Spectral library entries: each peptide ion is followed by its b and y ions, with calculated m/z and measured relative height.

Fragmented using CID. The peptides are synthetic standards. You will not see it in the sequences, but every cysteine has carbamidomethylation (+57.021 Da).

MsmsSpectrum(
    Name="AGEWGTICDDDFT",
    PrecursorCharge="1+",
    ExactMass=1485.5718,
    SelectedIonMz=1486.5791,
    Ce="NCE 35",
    MZ=np.array([602.257, 715.341, 772.245, 875.372, 885.329, 986.377, 990.399, 1043.399, 1105.426, 1220.452, 1229.478, 1358.521, 1367.521, 1415.542]),
    i=np.array([5.3, 25.0, 25.0, 9.2, 11.8, 6.6, 15.8, 23.7, 25.0, 76.3, 60.5, 13.2, 100.0, 3.9]),
    ion=["b6", "b7", "y6", "b8", "y7", "y8", "b9", "y9", "b10", "b11", "y10", "y11", "b12", "y12"]
)

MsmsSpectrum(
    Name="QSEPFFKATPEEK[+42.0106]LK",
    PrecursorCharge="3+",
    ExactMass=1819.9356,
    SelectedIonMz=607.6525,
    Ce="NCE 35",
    MZ=np.array([216.098, 260.197, 345.140, 393.224, 430.302, 442.193, 443.748, 468.235, 479.266, 518.759, 543.314, 559.345, 589.262, 616.848, 688.388, 690.382, 696.328, 736.330, 738.909, 781.380, 785.440, 803.430, 837.922, 846.946, 864.425, 886.488, 957.525, 1036.510, 1085.620]),
    i=np.array([3.0, 1.0, 6.0, 71.0, 5.0, 2.0, 7.0, 2.0, 3.0, 7.0, 24.0, 9.0, 9.0, 12.0, 8.0, 13.0, 2.0, 5.0, 100.0, 1.0, 98.0, 26.0, 6.0, 14.0, 1.0, 15.0, 15.0, 2.0, 1.0]),
    ion=["b2", "y2", "b3", "y6^2", "y3", "b4", "y7^2", "b8^2", "y8^2", "b9^2", "y9^2", "y4", "b5", "y10^2", "y5", "y11^2", "b12^2", "b6", "y12^2", "b13^2", "y6", "y13^2", "b14^2", "y14^2", "b7", "y7", "y8", "b9", "y9"]
)

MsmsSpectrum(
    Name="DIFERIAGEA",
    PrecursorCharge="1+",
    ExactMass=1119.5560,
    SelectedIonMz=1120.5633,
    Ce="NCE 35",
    MZ=np.array([505.229, 616.341, 661.330, 745.384, 774.414, 845.452, 892.452, 902.473, 1005.536, 1031.516]),
    i=np.array([2.0, 14.0, 7.0, 2.0, 2.0, 3.0, 4.0, 7.0, 100.0, 37.0]),
    ion=["b4", "y6", "b5", "y7", "b6", "b7", "y8", "b8", "y9", "b9"]
)

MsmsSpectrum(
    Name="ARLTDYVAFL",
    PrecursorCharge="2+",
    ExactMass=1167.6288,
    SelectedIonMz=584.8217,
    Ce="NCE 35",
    MZ=np.array([279.170, 350.207, 410.222, 445.740, 449.276, 519.274, 557.304, 720.367, 819.436, 890.473, 1037.542]),
    i=np.array([16.0, 6.0, 1.0, 11.0, 4.0, 100.0, 2.0, 3.0, 14.0, 39.0, 6.0]),
    ion=["y2", "y3", "b7^2", "b8^2", "y4", "b9^2", "b5", "b6", "b7", "b8", "b9"]
)